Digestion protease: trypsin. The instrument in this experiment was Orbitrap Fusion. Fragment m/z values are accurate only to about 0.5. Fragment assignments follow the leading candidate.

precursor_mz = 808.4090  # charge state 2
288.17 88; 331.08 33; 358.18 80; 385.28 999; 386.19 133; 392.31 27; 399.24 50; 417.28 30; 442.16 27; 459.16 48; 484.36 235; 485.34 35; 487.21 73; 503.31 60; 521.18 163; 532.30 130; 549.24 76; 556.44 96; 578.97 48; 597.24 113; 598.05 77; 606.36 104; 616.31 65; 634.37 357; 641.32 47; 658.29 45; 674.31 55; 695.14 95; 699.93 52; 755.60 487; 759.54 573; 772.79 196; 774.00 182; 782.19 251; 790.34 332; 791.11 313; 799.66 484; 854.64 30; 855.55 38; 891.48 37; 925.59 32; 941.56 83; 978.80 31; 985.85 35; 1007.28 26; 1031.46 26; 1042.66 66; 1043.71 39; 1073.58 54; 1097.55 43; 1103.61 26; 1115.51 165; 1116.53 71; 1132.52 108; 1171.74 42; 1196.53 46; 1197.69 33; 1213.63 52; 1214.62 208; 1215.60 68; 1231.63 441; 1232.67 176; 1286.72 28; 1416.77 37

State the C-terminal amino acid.
That is arginine (R).

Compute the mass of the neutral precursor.
Result 1614.803 Da; calc: (m/z − 1.00728) × 2.

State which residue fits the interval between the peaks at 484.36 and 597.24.
gap=112.88; residue=leucine or isoleucine (L/I); residue mass=113.08

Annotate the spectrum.
288.17: y2
331.08: b3
385.28: y3
386.19: y3+i
417.28: a4
484.36: y4
485.34: y4+i
597.24: y5
634.37: y11-H2O^2
658.29: b6-NH3
799.66: precursor-H2O^2
854.64: y7
891.48: b8
941.56: y8
1042.66: y9
1043.71: y9+i
1115.51: b10-NH3
1116.53: b10-NH3+i
1132.52: b10
1171.74: y10
1213.63: b11-H2O
1214.62: b11-NH3
1215.60: b11-NH3+i
1231.63: b11
1232.67: b11+i
1416.77: y12

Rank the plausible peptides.
1. QAMNETSEQLVPIR [confident]

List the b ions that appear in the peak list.
b3, b8, b10 and b11.

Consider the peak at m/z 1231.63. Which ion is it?
The m/z 1231.63 peak is b11, meaning the first 11 residues (QAMNETSEQLV), charge 1+.

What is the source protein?
SWI/SNF chromatin-remodeling complex subunit SNF5 (SNF5, P18480), residues 448 to 461.